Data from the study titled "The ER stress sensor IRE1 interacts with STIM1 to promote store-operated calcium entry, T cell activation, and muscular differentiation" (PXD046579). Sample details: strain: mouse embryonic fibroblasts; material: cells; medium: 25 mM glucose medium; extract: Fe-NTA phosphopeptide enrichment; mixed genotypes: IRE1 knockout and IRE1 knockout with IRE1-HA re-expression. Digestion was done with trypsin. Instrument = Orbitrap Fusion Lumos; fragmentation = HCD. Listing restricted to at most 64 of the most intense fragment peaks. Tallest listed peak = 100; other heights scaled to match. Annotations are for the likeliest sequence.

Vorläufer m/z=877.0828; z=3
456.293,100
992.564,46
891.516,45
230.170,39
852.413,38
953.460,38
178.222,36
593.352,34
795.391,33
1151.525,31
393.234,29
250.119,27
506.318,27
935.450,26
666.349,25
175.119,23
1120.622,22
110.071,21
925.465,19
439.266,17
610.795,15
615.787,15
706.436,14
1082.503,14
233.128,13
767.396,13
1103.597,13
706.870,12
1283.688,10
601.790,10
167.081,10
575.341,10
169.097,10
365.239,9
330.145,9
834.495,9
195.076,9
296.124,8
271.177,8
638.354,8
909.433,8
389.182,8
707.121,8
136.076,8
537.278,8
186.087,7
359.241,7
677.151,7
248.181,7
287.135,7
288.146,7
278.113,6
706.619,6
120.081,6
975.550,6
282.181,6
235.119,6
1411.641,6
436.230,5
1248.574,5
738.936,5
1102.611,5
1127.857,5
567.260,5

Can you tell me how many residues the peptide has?
Length: 20 residues.

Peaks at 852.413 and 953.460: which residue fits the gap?
A gap of 101.047 fits threonine (T), residue mass 101.048.

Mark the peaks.
y_1 +R: 175.119
y_3 +AI: 359.241
y_4 +P: 456.293
y_5 +H: 593.352
y_6 +L: 706.436
y_7 +Q: 834.495
y_8 +G: 891.516
y_9 +T: 992.564
y_10 +Q: 1120.622
y_11 +Y: 1283.688
b_1 +[+229.1629]-Y: 393.234
b_2 +L: 506.318
b_3 +C[+57.0215]: 666.349
b_4 +E: 795.391
b_5 +G: 852.413
b_6 +T: 953.460
b_7 +E: 1082.503
y_2-NH3: 271.177
y_4-NH3: 439.266
y_10-H2O: 1102.611
y_10-NH3: 1103.597
b_6-H2O: 935.450
b_8-H3PO4: 1151.525
b_9-H3PO4: 1248.574
b_10-H3PO4: 1411.641
a_1: 365.239
a_3: 638.354
a_4: 767.396
a_6: 925.465
int PA: 169.097
int GQ: 186.087
int HP: 235.119
int PAI: 282.181
int QTG: 287.135
int PYQ: 389.182
int GQLH: 436.230
immonium H: 110.071
immonium Y: 136.076
intact tag: 230.170

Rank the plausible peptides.
[+229.1629]-YLC[+57.0215]EGTES[+79.9663]PYQTGQLHPAIR, probability 99%

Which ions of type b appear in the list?
b1, b2, b3, b4, b5, b6 and b7.

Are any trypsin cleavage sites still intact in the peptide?
No.